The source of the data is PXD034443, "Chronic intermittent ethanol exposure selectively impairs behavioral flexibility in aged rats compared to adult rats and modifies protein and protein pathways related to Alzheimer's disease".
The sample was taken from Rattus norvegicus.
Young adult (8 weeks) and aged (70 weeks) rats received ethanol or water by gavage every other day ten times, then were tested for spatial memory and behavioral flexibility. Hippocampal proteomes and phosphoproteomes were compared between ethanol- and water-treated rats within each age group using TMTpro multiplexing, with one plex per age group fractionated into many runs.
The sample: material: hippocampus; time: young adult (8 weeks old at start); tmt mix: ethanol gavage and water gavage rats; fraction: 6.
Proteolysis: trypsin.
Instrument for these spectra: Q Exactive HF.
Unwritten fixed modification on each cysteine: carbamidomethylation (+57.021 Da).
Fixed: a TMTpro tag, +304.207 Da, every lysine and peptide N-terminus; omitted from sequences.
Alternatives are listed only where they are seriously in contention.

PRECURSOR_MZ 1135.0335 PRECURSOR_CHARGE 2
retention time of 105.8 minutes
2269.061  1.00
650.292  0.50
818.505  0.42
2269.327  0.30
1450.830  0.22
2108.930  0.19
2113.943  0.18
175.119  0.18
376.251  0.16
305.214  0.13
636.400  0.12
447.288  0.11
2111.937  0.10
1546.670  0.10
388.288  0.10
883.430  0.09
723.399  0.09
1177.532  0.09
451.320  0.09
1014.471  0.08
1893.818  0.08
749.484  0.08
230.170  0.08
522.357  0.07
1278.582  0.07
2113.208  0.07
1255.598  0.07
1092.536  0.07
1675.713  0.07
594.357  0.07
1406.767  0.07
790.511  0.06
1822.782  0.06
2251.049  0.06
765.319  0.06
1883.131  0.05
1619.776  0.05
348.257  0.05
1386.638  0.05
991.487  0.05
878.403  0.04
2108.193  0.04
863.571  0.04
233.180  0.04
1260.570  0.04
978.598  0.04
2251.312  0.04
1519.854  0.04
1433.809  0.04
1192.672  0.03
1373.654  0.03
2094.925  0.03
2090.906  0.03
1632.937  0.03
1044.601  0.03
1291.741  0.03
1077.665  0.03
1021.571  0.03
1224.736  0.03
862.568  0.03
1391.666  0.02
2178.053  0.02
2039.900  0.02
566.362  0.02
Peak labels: 175.119 y1, 305.214 whole tag, 348.257 a1, 376.251 b1, 447.288 b2, 566.362 a3, 594.357 b3, 650.292 y5, 723.399 b4, 765.319 y6, 878.403 y7, 883.430 b5, 991.487 y8, 1014.471 b6, 1092.536 y9, 1177.532 b7, 1255.598 y10, 1260.570 b8-18, 1278.582 b8, 1373.654 b9-18, 1386.638 y11, 1391.666 b9, 1546.670 y12, 1619.776 b11, 1675.713 y13, 1822.782 y14, 1893.818 y15, 2269.061 prec
Call: AAFECMYTLLDSCLDR
Posterior probability: 0.99
Calculated monoisotopic mass: 2268.0550 Da; Matched intensity: 54%; Protein match: Cullin-associated NEDD8-dissociated protein 1 (Cand1, P97536); Protein positions: 1084-1099; Order taken from the database: S12-D15